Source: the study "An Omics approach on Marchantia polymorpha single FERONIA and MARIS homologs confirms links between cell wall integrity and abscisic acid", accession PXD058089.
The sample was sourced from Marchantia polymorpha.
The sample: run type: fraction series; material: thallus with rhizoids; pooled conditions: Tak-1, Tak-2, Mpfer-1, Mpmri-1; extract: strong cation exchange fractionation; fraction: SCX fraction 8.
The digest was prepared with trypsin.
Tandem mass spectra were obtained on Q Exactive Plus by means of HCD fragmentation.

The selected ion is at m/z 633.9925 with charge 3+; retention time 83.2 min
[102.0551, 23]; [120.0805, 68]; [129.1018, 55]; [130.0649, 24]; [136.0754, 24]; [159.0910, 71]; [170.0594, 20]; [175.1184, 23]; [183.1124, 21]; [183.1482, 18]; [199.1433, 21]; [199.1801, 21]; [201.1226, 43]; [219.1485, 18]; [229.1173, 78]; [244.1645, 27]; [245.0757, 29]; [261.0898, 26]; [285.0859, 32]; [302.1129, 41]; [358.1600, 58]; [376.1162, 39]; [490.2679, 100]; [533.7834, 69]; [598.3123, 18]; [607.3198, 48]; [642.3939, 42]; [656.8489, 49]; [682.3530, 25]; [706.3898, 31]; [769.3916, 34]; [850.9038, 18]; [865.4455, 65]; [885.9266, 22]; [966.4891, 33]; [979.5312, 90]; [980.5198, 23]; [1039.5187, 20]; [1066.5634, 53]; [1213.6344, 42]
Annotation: {"490.2679": "y8²⁺", "979.5312": "y8", "229.1173": "b2", "533.7834": "y9²⁺", "120.0805": "Imm-F", "865.4455": "y7-NH3", "358.1600": "b3", "1066.5634": "y9", "656.8489": "y11²⁺", "607.3198": "y10²⁺", "201.1226": "a2", "1213.6344": "y10", "376.1162": "DEM internal", "769.3916": "y6", "706.3898": "y12²⁺", "245.0757": "DE internal", "261.0898": "EM internal", "682.3530": "y5", "102.0551": "Imm-E", "175.1184": "y1", "199.1433": "VV internal", "598.3123": "y10-H2O²⁺"}
Proposed sequence: LDEMVVFSPLSHEQLR
Certainty: almost certain, 99%
Other possibilities: nothing close
Modifications: none | Molecular formula: C84H134N22O26S | Monoisotopic mass: 1898.9560 Da | Precursor error: -0.2 ppm | Source protein: Clp R domain-containing protein (AXG93_4368s1120, A0A176VZ33) | Location: 758-773 | Taxon: Marchantia polymorpha | Residues the ladder does not order: L1-D2, P9-L10, H12-L15